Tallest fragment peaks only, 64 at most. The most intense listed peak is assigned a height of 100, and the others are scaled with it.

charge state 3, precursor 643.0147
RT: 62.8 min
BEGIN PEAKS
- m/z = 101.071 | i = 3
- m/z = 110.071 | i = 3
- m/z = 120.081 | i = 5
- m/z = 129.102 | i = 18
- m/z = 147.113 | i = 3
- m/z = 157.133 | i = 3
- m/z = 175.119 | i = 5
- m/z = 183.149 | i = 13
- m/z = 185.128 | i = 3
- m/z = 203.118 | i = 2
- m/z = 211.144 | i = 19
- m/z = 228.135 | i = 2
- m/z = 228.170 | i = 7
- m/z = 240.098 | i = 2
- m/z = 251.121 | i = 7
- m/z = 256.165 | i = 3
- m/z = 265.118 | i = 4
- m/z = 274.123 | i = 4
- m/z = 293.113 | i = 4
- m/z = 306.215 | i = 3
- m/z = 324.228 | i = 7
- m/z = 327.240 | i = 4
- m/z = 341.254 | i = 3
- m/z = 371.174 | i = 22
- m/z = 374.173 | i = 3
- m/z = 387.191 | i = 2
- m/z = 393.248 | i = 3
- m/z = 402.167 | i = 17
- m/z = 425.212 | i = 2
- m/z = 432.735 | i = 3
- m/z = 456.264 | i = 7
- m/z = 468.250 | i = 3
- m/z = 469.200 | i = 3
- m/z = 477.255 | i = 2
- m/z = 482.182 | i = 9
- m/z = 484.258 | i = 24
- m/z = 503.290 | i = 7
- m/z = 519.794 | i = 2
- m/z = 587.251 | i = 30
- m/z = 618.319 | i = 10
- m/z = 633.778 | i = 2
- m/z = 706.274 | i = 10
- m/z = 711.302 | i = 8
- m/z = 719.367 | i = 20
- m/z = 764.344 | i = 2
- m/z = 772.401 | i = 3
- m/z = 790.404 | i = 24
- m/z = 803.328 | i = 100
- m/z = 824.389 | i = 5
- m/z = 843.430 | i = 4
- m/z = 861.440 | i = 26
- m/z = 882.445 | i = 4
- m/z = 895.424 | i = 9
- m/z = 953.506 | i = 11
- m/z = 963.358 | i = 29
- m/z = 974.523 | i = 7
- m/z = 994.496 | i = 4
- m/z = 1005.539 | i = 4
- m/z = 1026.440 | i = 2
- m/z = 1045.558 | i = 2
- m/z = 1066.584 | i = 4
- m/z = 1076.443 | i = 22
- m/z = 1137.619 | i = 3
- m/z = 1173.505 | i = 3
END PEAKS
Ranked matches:
  VKVPDQQSALAATDQTVR: almost certain, 99%
PTMs: none
Precursor error: +2.7 ppm
Bond coverage: 10 of 17
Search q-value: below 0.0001
Stretches of unproven order: V1-K2, P4-S8, Q15-V17
Marked peaks: 101.071 is Q immonium, 175.119 is y1, 211.144 is b2-NH3, 228.170 is b2, 256.165 is ALA internal, 327.240 is b3, 387.191 is y7-NH3^2, 432.735 is b8-H2O^2, 468.250 is b9-H2O^2, 469.200 is PDQQ internal, 477.255 is b9^2, 503.290 is y4, 618.319 is y5, 719.367 is y6, 772.401 is y7-H2O, 790.404 is y7, 843.430 is y8-H2O, 861.440 is y8, 953.506 is b9, 974.523 is y9, 1045.558 is y10, 1066.584 is b10, 1137.619 is b11
Probable second peptide in the scan: LPLC[Carbamidomethyl]PPC[Carbamidomethyl]GGC[Carbamidomethyl]R (2+), giving 324.228 is b3, 484.258 is b4, 706.274 is y6, 803.328 is y7, 963.358 is y8, 1076.443 is y9

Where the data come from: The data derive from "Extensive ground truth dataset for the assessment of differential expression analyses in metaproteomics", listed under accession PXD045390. Protease for the digest: trypsin. Recorded with HCD fragmentation (instrument: Orbitrap Exploris 480).